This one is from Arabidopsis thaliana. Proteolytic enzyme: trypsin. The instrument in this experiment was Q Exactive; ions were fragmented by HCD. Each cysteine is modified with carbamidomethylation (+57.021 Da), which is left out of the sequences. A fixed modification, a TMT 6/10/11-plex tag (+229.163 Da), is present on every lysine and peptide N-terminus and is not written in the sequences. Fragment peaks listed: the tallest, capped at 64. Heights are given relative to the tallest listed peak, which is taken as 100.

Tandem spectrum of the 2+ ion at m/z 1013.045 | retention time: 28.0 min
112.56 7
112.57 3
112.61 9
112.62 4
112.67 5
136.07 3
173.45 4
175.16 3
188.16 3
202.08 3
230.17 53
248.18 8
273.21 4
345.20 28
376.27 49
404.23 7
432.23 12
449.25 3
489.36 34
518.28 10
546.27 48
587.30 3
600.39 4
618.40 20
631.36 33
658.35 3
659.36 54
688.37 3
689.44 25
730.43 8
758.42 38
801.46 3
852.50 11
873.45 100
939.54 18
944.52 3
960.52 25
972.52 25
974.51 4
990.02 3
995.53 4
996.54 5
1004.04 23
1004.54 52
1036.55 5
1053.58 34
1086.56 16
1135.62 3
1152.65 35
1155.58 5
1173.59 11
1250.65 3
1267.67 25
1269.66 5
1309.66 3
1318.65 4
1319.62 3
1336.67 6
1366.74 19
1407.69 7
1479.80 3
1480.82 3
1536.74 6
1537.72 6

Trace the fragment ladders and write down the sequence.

The neutral mass of the precursor (m/z 1013.045, 2+) is 2024.075 Da.

y-ion ladder, read starting at the C-terminus, from H2O plus a proton (19.018):
y1 376.27: +357.25 = K(+229.16)
y2 489.36: +113.09 = L/I
y3 618.40: +129.04 = E
y4 689.44: +71.04 = A
y5 852.50: +163.06 = Y
y6 939.54: +87.04 = S
y7 1053.58: +114.04 = N
y8 1152.65: +99.07 = V
y9 1267.67: +115.02 = D
y10 1366.74: +99.07 = V
What remains between the final y ion and the whole peptide (MH+)? 658.34 = a gap, left open

b series, N-terminal residue first, counted from a proton (1.007):
b1 345.20: +344.19 = D with the terminal +229.16
b2 432.23: +87.03 = S
b3 546.27: +114.04 = N
b4 659.36: +113.09 = L/I
b5 758.42: +99.06 = V
b6 873.45: +115.03 = D
b7 972.52: +99.07 = V
b8 1086.56: +114.04 = N
b9 1173.59: +87.03 = S
b10 1336.67: +163.08 = Y
b11 1407.69: +71.02 = A
b12 1536.74: +129.05 = E
How far from the last b ion to MH+ minus water? 470.33 = a gap, perhaps K(+229.16) + L/I

Match = DSNIVDVNSYAELK, mass (calc.) = 2024.083 Da. The masses do not tell L from I, so that choice is not read from the ladders.

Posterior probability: 99%
Peak identities: 376.27 (y1+), 489.36 (y2+), 618.40 (y3+), 689.44 (y4+), 852.50 (y5+), 939.54 (y6+), 1053.58 (y7+), 1152.65 (y8+), 1267.67 (y9+), 1366.74 (y10+), 345.20 (b1+), 432.23 (b2+), 546.27 (b3+), 659.36 (b4+), 758.42 (b5+), 873.45 (b6+), 972.52 (b7+), 1086.56 (b8+), 1173.59 (b9+), 1336.67 (b10+), 1407.69 (b11+), 1536.74 (b12+), 600.39 (y3-H2O+), 1036.55 (y7-NH3+), 1135.62 (y8-NH3+), 1250.65 (y9-NH3+), 1155.58 (b9-H2O+), 1318.65 (b10-H2O+), 1319.62 (b10-NH3+), 404.23 (a2+), 518.28 (a3+), 631.36 (a4+), 730.43 (a5+), 1004.04 (prec-H2O++), 1004.54 (prec-NH3++), 202.08 (int. SN), 136.07 (immonium Y), 230.17 (tag ion)